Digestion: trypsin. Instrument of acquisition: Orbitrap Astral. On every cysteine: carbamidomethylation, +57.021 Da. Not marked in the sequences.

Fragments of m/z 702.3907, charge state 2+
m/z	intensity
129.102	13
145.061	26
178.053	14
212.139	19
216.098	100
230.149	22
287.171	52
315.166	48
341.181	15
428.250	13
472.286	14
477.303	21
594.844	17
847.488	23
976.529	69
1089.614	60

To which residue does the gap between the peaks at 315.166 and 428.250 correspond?
The gap comes to 113.084. The residue that fits is leucine or isoleucine (L/I), residue mass 113.084.

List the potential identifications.
* SGAVIEEQITTKK (high, 99%)

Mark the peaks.
477.303 = y4 | 847.488 = y7 | 976.529 = y8 | 1089.614 = y9 | 594.844 = y10(2+) | 145.061 = b2 | 216.098 = b3 | 315.166 = b4 | 428.250 = b5 | 129.102 = y1-H2O | 287.171 = a4 | 212.139 = int TK-H2O | 230.149 = int TK

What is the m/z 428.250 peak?
m/z 428.250 represents b5, namely the first 5 residues (SGAVI), charge 1+.

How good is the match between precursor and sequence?
From the calculated m/z, 702.3907, an error of +0.1 ppm follows.

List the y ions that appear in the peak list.
y4, y7, y8, y9 and y10.